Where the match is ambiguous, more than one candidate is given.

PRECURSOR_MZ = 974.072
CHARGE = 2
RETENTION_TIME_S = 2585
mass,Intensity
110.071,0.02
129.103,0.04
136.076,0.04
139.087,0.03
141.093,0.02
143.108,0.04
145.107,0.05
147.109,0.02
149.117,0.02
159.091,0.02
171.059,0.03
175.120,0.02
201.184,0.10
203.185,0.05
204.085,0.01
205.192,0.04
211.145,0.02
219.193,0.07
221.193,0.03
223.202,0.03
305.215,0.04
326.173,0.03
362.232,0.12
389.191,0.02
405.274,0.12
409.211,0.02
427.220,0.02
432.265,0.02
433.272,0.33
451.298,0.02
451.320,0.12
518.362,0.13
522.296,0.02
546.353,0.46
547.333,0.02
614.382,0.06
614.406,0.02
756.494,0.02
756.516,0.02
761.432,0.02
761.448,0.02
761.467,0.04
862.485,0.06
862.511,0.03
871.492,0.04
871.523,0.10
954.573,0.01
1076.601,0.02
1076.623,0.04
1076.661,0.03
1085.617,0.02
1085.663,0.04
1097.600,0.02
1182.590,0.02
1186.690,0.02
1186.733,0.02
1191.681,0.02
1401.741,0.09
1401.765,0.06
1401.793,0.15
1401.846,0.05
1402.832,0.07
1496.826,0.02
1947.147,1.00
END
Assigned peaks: 451.320 -> y1 +K(itraq8) | 614.382 -> y2 +Y | 761.448 -> y3 +F | 862.485 -> y4 +T | 1076.623 -> y6 +TI | 1401.793 -> y9 +PLD | 362.232 -> b1 +(itraq8)-G | 433.272 -> b2 +A | 546.353 -> b3 +L | 756.494 -> b5 +PL | 871.523 -> b6 +D | 1085.663 -> b8 +TI | 1186.690 -> b9 +T | 1496.826 -> b11 +FY | 954.573 -> b7-H2O | 405.274 -> a2 | 518.362 -> a3 | 1947.147 -> prec | 211.145 -> LP internal | 326.173 -> PLD internal | 427.220 -> PLDT internal | 136.076 -> imm. Y | 305.215 -> whole tag
Best match: (itraq8)-GALPLDTITFYK(itraq8) [confident]
Molecular formula: C78[13C]14H147N19[15N]2O24; Explained intensity: 69%; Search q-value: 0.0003; Organism: Felis catus; Measured neutral mass: 1946.129 Da

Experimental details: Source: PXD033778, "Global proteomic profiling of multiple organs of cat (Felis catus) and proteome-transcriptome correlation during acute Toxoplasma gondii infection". Organism of origin: Felis catus. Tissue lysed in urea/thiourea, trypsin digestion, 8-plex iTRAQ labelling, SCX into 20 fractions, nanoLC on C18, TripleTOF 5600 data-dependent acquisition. The digesting enzyme was trypsin. Spectra from TripleTOF 5600.